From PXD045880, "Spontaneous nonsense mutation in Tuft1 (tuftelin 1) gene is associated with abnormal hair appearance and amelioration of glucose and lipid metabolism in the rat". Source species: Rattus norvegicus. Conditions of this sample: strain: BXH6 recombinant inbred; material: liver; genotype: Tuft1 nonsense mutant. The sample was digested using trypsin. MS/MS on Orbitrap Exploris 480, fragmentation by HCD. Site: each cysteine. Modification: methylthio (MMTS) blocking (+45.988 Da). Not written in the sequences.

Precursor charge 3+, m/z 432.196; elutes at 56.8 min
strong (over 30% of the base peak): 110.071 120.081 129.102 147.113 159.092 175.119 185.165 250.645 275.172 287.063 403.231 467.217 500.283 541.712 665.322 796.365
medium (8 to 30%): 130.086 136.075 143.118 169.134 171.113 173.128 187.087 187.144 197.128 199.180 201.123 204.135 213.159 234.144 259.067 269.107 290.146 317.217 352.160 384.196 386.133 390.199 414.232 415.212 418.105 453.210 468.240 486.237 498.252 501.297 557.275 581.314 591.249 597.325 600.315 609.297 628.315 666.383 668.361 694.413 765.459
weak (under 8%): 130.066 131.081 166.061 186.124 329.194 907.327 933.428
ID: IVCHMFQDAGK
P(correct): 99%
Also possible: n/a
PTMs: only the fixed ones
Chemical formula: C55H87N15O15S3
Calculated monoisotopic mass: 1293.5668 Da
Matched intensity: 42%
Bonds covered: 9 of 10
Protein's organism: Rattus norvegicus
Neutral mass: 1293.566 Da
Residues whose order the peaks leave open: F6-Q7
Explained peaks: 110.071 -> Imm-H, 120.081 -> Imm-F, 129.102 -> y1-H2O, 130.086 -> y1-NH3, 147.113 -> y1, 185.165 -> a2, 186.124 -> y2-H2O, 187.087 -> y4-NH3++, 204.135 -> y2, 213.159 -> b2, 275.172 -> y3, 386.133 -> internal VCH, 390.199 -> y4, 418.105 -> internal CHM, 467.217 -> y8++, 541.712 -> y9++, 591.249 -> y10++, 665.322 -> y6, 796.365 -> y7, 933.428 -> y8
Probably co-isolated: VDHTVGWPLDR [z=3] - 175.119 -> y1, 290.146 -> y2, 352.160 -> b3, 403.231 -> y3, 453.210 -> b4, 500.283 -> y4, 609.297 -> b6